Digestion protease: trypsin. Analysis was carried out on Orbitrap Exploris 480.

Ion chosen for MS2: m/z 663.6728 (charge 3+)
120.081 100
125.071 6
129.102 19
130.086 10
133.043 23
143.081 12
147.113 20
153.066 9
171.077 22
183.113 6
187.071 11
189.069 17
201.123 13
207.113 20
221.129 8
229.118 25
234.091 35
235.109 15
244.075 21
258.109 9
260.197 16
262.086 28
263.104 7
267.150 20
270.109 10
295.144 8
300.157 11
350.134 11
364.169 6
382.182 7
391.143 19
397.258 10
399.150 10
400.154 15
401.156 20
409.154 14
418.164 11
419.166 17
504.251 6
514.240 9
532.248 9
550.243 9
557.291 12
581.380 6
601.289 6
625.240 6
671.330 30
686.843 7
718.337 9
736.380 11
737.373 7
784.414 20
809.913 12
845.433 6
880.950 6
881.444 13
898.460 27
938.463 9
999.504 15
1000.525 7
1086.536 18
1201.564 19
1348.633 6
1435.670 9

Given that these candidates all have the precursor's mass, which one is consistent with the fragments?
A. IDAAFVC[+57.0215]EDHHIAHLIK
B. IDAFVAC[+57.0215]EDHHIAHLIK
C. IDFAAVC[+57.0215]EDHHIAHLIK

A
Ion types: b and y; matched: 11 for A, 9 for B and 8 for C.

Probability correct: 0.99
Matched peaks: 120.08 (Imm-F); 129.10 (y1-H2O); 130.09 (y1-NH3); 133.04 (Imm-C(cam)); 147.11 (y1); 201.12 (a2); 229.12 (b2); 258.11 (internal DAA); 260.20 (y2); 300.16 (b3); 581.38 (y5); 686.84 (y11++); 736.38 (y12++); 809.91 (y13++); 845.43 (y14++); 880.95 (y15++); 938.46 (y16++)